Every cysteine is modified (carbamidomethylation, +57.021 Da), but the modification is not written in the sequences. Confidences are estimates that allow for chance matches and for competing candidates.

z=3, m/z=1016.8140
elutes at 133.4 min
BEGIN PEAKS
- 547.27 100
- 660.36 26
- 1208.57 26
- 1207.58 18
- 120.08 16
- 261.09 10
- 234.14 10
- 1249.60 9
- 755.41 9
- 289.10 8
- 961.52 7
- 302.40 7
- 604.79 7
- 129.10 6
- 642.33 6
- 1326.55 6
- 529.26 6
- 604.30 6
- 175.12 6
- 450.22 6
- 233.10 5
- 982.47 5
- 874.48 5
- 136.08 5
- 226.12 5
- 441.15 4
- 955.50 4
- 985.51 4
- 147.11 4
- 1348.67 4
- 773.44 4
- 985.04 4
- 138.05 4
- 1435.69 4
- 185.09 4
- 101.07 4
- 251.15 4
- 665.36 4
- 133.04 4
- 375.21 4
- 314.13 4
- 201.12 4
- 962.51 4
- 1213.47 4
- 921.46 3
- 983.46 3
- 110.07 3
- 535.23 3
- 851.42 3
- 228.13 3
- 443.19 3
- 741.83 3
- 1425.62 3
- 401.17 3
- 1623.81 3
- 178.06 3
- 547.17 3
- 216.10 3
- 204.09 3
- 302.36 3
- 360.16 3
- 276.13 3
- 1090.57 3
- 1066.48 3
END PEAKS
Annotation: 147.11 y1 +K, 234.14 y2 +S, 450.22 y4 +SE, 547.27 y5 +P, 660.36 y6 +I, 773.44 y7 +I, 874.48 y8 +T, 961.52 y9 +S, 1249.60 y11 +CQ, 1348.67 y12 +V, 1623.81 y15 +GAF, 261.09 b2 +EM, 360.16 b3 +V, 1213.47 b11, 1326.55 b12 +L, 1425.62 b13 +V, 129.10 y1-H2O, 529.26 y5-H2O, 443.19 b4-H2O, 233.10 a2, 185.09 int(PS), 201.12 int(VT), 216.10 int(TN), 228.13 int(NL), 276.13 int(GAF), 289.10 int(CQ), 314.13 int(PSE), 375.21 int(VGAF), 401.17 int(PSES), 535.23 int(FVCQ), 101.07 imm(Q), 120.08 imm(F), 133.04 imm(C(cam)), 136.08 imm(Y), 962.51 y9 13C
Proposed sequence: EMVTGSDDYTNLVGAFVCQSTIIPSESK (prob. 99%)
Modified residues: only the fixed ones
Formula: C130H206N32O48S2
Monoisotopic mass: 3047.4104 Da
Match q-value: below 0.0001
Protein match: Endosome/lysosome-associated apoptosis and autophagy regulator family member 2 (Elapor2, Q3UZV7)
Observed mass: 3047.420 Da
Order not fixed by the main ion series: E1-M2, T4-N11, G14-F16, C18-Q19, S25-E26

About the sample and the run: Organisms in this study: Mus musculus and Rattus norvegicus. Sample conditions: material: brain membrane fraction; treatment: none (input membranes); method: Q Exactive HF-X, HCD top25. Peptides were generated by digestion with trypsin. Ion dissociation was performed by HCD.